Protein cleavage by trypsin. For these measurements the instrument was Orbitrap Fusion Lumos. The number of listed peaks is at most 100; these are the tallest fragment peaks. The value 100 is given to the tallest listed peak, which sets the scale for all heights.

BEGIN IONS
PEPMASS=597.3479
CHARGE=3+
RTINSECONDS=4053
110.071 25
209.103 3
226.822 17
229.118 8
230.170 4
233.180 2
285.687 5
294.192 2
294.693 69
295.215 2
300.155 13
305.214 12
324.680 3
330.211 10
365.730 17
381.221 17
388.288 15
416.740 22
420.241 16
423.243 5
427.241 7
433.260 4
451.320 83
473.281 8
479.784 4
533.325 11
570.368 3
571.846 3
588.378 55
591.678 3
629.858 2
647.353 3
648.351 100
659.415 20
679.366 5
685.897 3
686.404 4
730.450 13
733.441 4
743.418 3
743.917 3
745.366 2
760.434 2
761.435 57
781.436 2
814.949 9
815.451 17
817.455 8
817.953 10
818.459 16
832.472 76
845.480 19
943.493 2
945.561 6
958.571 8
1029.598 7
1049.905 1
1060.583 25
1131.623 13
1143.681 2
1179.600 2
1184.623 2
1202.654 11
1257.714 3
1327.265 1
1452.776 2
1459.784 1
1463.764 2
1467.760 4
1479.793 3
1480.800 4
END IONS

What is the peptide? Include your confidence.
[TMTpro]-DIDLALDAAHK[TMTpro] [0.99]

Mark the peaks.
110.071 imm(H) | 209.103 AH internal | 229.118 ID internal | 294.693 y2 2+ | 300.155 DLA internal | 305.214 intact tag | 330.211 y3 2+ | 365.730 y4 2+ | 420.241 b1 | 423.243 y5 2+ | 451.320 y1 | 479.784 y6 2+ | 533.325 b2 | 570.368 y2-H2O | 571.846 y8 2+ | 588.378 y2 | 591.678 precursor-NH3 3+ | 648.351 b3 | 659.415 y3 | 685.897 y10 2+ | 686.404 y10 2+ isotope | 730.450 y4 | 733.441 a4 | 761.435 b4 | 832.472 b5 | 845.480 y5 | 945.561 b6 | 958.571 y6 | 1029.598 y7 | 1060.583 b7 | 1131.623 b8 | 1202.654 b9 | 1257.714 y9

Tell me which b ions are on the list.
b1, b2, b3, b4, b5, b6, b7, b8 and b9.